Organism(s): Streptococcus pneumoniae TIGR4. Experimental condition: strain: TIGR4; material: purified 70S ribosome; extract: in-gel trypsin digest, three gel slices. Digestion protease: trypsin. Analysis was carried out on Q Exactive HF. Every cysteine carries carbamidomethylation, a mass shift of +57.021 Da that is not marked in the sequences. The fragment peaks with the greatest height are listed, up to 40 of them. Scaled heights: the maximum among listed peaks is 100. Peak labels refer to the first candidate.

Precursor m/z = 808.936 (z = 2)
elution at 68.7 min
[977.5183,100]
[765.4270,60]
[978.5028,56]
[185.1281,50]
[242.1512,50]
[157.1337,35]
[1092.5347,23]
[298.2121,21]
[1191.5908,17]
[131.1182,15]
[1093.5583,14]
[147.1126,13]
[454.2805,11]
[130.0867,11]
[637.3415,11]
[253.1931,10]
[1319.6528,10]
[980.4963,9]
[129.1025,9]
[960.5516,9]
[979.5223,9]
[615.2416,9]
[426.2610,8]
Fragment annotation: 147.1126 = y1 +K; 765.4270 = y6; 977.5183 = y8 +PD; 1092.5347 = y9 +D; 1191.5908 = y10 +V; 1319.6528 = y11 +Q; 185.1281 = b2 +AL; 298.2121 = b3 +L; 129.1025 = y1-H2O; 130.0867 = y1-NH3; 157.1337 = a2; 242.1512 = int LQ
Likeliest peptide: ALLQVDPDFRDSLK - firm
PTMs: none
Molecular formula: C72H117N19O23
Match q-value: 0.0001
Protein match: Small ribosomal subunit protein uS9 (rpsI, Q97SN4)
Organism: Streptococcus pneumoniae
Neutral mass: 1615.857 Da
Residues the ladder does not order: A1-L2, P7-D8, F9-L13